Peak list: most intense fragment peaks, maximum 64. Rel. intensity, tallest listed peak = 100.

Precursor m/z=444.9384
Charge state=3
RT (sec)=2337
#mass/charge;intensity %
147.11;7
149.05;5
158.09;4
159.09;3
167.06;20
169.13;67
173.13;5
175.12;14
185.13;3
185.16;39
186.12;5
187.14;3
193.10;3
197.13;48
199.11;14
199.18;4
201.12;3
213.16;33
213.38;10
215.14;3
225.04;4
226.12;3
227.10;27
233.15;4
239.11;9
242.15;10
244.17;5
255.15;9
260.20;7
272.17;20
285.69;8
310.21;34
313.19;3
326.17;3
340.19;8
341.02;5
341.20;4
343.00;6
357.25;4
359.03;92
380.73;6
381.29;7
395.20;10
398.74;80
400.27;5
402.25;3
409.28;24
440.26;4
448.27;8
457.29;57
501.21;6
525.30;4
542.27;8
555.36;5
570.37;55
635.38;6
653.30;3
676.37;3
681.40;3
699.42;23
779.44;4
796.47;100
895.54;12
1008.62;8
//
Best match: GAPVIVPELGKPR
Conf.: 0.99
Could also be: none in contention
Modified residues: none; Calculated monoisotopic mass: 1331.7925 Da; Error: +0.6 ppm; Backbone bonds with an ion: 11 of 12; Protein's organism: Homo sapiens
Identified fragments: 158.09: y1-NH3; 169.13: int PV-CO; 175.12: y1; 185.16: int VI-CO; 186.12: int GK; 197.13: int PV; 199.11: int PE-CO; 213.16: int VI; 226.12: b3; 227.10: int PE; 255.15: y2-NH3; 272.17: y2; 285.69: y5++; 310.21: int PVI; 326.17: int VPE; 340.19: int PEL; 341.20: y6-H2O++; 398.74: y7++; 400.27: y3; 402.25: y11+++; 409.28: int PVIV; 440.26: y4-NH3; 448.27: y8++; 457.29: y4; 525.30: int PELGK; 570.37: y5; 635.38: int PVIVPE; 699.42: y6; 779.44: y7-NH3; 796.47: y7; 895.54: y8; 1008.62: y9

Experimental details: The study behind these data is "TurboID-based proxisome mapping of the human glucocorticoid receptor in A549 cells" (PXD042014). The sample originates from Homo sapiens. Experimental condition: strain: A549; material: cells; extract: streptavidin pull-down of biotinylated proteins. Proteins were proteolysed with trypsin. For these measurements the instrument was Q Exactive HF and fragmentation was done by HCD.